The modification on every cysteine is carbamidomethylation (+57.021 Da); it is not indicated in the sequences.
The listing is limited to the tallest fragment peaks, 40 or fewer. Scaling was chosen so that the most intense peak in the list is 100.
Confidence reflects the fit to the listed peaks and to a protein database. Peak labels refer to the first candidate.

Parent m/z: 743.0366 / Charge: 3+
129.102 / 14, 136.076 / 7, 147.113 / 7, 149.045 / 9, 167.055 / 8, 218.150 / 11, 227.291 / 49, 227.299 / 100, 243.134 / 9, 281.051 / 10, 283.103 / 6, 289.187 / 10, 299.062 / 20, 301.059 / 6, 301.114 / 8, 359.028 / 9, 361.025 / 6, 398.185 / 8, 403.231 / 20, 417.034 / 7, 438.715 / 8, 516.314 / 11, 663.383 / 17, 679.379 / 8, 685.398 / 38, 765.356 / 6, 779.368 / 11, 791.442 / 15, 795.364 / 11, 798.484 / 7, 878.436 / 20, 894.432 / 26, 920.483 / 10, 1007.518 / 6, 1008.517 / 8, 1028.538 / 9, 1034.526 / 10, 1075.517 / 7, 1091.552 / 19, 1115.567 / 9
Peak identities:
147.113: y1
218.150: y2
289.187: y3
403.231: y4
516.314: y5
663.383: y6
791.442: y7
920.483: y8
1034.526: y9
1091.552: y10
795.364: b7
398.185: b7^2
894.432: b8
1007.518: b9
129.102: y1-H2O
438.715: b8-H2O^2
283.103: EGN-H2O internal
301.114: EGN internal
ID: LGEH(ox)NIDVLEGNEQFINAAK [likely, 65%] or other [unlikely, 35%]

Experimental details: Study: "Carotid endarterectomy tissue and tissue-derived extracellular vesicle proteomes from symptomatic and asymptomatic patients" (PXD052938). The analysed material came from Homo sapiens. Protein digestion was performed with trypsin. Data were collected with HCD fragmentation on Orbitrap Exploris 480.